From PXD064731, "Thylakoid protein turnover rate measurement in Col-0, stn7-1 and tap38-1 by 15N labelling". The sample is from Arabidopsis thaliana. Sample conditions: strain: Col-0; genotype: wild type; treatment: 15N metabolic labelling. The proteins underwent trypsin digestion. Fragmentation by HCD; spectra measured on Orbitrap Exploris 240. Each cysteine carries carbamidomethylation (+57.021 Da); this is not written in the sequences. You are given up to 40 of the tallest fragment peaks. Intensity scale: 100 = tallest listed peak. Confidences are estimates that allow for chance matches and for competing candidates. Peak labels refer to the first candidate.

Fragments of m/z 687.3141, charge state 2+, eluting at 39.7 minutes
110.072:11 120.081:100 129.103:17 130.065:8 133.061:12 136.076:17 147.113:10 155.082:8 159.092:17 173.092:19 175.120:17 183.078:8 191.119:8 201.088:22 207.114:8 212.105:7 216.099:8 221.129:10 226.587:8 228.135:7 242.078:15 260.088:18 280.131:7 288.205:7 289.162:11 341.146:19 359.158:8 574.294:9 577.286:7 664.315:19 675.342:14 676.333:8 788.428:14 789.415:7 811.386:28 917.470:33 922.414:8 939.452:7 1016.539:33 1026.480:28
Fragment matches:
y1: 147.113
y5: 577.286
y6: 664.315
y7: 811.386
y8: 939.452
y9: 1026.480
b2: 201.088
y1-H2O: 129.103
y8-NH3: 922.414
b2-H2O: 183.078
a2: 173.092
internal-SQ: 216.099
F immonium: 120.081
Proposed peptide: EAFSQFSSDLDK
Match confidence: 0.99
Modifications: none
Formula: C60H88N14O23
Calculated monoisotopic mass: 1372.6147 Da
Precursor mass error: -0.7 ppm
Intensity explained: 45%
Backbone bonds with an ion: 7 of 11
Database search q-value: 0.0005
Protein: ATP synthase subunit alpha, chloroplastic (atpA, P56757)
Taxon: Arabidopsis thaliana
Neutral mass: 1372.614 Da
Cleavage: one end was not made by the enzyme
Order taken from the database: E1-A2, S8-D11